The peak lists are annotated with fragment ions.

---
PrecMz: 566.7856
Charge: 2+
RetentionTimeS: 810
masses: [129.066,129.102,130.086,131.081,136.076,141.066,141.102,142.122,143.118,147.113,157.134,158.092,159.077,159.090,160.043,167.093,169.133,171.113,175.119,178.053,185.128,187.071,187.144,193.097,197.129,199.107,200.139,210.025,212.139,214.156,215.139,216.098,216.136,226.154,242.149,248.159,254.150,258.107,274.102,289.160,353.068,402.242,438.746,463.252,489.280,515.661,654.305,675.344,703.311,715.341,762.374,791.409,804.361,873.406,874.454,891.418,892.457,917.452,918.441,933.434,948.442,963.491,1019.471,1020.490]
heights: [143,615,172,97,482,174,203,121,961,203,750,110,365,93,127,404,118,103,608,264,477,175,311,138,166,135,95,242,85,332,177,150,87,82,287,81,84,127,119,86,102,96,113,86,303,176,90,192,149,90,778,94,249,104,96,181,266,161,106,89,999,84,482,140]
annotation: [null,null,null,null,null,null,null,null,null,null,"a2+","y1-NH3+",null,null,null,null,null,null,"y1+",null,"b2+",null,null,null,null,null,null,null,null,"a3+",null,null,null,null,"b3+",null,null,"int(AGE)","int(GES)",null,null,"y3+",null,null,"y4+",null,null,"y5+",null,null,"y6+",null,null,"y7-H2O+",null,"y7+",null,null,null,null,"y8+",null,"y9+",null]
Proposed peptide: LAGESE(+57.02)SNLR, fairly high, 90%
Mods: carbamidomethylation on E6 | Mass error: +4.1 ppm | Explained intensity: 40% | Cleavages seen: 8 of 9 | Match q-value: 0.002 | Order not shown by the fragments: N8-L9

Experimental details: Protease: trypsin. MS2 spectra: HCD, acquired on Q Exactive HF.